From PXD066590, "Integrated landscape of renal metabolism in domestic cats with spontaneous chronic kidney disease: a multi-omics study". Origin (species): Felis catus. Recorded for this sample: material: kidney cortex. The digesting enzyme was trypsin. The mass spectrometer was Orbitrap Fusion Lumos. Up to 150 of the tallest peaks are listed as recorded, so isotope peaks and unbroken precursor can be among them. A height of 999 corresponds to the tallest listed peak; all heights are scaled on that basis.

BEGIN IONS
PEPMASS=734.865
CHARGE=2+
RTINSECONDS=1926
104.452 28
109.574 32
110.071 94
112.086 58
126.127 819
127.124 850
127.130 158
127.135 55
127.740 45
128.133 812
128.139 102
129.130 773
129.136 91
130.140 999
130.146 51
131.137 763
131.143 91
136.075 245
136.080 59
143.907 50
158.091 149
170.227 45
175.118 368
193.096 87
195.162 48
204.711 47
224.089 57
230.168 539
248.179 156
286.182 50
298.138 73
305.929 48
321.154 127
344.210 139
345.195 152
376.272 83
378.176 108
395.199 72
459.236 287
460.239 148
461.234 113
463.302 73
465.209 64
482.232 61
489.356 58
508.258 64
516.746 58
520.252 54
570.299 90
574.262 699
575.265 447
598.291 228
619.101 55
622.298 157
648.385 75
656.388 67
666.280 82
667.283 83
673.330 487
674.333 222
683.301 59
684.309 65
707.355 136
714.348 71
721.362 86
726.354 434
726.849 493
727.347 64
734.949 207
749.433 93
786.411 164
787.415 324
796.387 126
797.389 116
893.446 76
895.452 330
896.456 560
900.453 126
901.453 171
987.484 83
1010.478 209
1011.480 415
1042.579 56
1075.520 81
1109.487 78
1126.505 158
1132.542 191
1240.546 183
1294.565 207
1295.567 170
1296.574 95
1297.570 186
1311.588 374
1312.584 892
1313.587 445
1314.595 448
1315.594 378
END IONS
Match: [TMT6plex]-NDDVINSSGYR (confidence 0.99)
Mods: a TMT 6/10/11-plex tag on the N-terminus
Monoisotopic mass: 1467.7157 Da
Share of listed intensity explained: 54%
Bonds covered: 9 of 10
From protein: medium-chain acyl-CoA ligase (ACSM1, A0ABI7Z394)
Position in protein: 468-478
Protein's organism: Felis catus
Measured neutral mass: 1467.715 Da
Stretches of unproven order: G9-Y10
Ion assignments:
112.086: R-17 immonium
126.127: reporter
127.124: reporter
127.130: reporter
127.135: reporter
128.133: reporter
128.139: reporter
129.130: reporter
129.136: reporter
130.140: reporter
130.146: reporter
131.137: reporter
131.143: reporter
136.075: Y immonium
158.091: y1-17
175.118: y1
230.168: cleaved tag
321.154: y2-17
344.210: b1
378.176: y3-17
395.199: y3
459.236: b2
460.239: b2 iso1
465.209: y4-17
482.232: y4
574.262: b3
575.265: b3 iso1
666.280: y6-17
673.330: b4
674.333: b4 iso1
683.301: y6
786.411: b5
796.387: y7
797.389: y7 iso1
895.452: y8
900.453: b6
987.484: b7
1010.478: y9
Looks chimeric with: [TMT6plex]-DYNVTANSK[TMT6plex] (2+, m/z 735.40): y1 376.272, y2 463.302, b2 508.258, b3 622.298, y4 648.385, b4 721.362, y5 749.433, b6 893.446